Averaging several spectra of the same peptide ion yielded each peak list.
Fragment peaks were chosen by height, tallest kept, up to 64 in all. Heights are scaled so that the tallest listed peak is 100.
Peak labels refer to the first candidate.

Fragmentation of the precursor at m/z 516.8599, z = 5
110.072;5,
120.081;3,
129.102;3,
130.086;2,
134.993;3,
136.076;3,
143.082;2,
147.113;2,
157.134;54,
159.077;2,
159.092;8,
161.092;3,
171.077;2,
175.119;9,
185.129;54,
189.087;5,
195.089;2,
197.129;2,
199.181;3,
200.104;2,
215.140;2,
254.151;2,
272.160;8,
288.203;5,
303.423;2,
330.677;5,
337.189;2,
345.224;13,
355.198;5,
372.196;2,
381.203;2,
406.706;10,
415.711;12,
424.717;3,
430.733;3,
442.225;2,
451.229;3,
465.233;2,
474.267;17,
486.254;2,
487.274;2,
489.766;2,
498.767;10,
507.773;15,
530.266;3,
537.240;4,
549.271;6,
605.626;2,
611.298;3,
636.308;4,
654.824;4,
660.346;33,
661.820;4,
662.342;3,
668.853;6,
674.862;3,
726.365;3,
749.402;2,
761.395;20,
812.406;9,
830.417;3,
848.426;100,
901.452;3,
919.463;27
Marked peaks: [(175.119, "y1 +R"), (430.733, "y7(2+)"), (487.274, "y8(2+) +I"), (668.853, "y11(2+) +PEH"), (726.365, "y12(2+) +D"), (530.266, "y13(3+) +H"), (549.271, "y14(3+) +G"), (611.298, "y15(3+) +W"), (537.240, "b5"), (636.308, "b6 +V"), (749.402, "b7 +L"), (660.346, "y11-17(2+)"), (110.072, "immonium H"), (159.092, "immonium W")]
Best candidate: NGHEVVLWGHDPEHIATLERDR
Est. probability: 0.90
Alternative assignments: none close
Mods: none; Backbone bonds with an ion: 10 of 21; Residues the ladder does not order: N1-V5, P12-H14, A16-D21

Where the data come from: Species: Escherichia coli. The method of fragmentation was HCD.